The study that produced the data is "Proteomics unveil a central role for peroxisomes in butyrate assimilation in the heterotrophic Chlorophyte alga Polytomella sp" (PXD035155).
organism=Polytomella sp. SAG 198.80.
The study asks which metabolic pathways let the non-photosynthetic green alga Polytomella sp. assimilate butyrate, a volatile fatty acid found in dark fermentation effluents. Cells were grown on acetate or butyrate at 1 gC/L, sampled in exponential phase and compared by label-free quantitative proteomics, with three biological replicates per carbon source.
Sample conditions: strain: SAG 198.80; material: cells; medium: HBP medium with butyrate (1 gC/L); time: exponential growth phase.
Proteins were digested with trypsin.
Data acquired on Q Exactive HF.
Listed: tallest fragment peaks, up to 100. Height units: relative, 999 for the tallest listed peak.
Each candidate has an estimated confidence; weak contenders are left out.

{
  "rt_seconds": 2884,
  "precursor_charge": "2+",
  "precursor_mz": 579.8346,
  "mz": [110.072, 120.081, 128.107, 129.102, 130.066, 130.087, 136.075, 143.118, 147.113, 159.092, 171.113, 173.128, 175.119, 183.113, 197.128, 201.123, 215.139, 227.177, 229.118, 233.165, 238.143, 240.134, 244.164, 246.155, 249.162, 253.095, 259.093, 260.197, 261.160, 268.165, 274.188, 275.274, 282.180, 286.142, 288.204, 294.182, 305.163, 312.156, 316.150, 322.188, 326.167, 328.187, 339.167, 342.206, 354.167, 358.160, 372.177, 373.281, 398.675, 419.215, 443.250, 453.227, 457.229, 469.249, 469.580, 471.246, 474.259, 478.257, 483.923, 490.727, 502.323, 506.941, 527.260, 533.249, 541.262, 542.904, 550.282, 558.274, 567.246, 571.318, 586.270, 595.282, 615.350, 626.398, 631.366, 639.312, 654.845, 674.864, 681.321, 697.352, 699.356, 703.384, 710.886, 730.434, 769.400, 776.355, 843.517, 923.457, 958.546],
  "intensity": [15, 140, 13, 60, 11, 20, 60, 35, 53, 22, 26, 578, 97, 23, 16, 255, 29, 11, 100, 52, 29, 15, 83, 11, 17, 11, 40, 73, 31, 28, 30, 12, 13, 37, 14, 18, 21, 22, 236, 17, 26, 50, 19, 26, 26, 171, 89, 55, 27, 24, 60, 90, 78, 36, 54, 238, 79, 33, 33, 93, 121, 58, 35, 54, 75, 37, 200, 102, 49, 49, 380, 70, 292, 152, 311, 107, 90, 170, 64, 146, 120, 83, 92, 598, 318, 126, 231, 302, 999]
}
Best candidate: SLDIVEEIIK
Assignment confidence: very strong, 99%
Mods: none
Theoretical neutral mass: 1157.6544 Da
Intensity explained: 47%
Cleavages seen: 8 of 9
Protein: Prefoldin subunit 3 (PPAR00522_LOCUS14648, A0A7S0YJW8)
Residues: 64-73
Precursor neutral mass: 1157.655 Da
Peak annotations: {"y1+": 147.113, "y2+": 260.197, "y3+": 373.281, "y4+": 502.323, "y5+": 631.366, "y6+": 730.434, "y7+": 843.517, "y8+": 958.546, "b2+": 201.123, "b3+": 316.150, "y1-H2O+": 129.102, "y1-NH3+": 130.087, "b2-H2O+": 183.113, "a2+": 173.128, "precursor-NH3++": 571.318, "internal DIV": 328.187, "internal EEI-H2O": 354.167, "internal VEE": 358.160, "internal EEI": 372.177, "internal DIVE": 457.229, "internal IVEE": 471.246}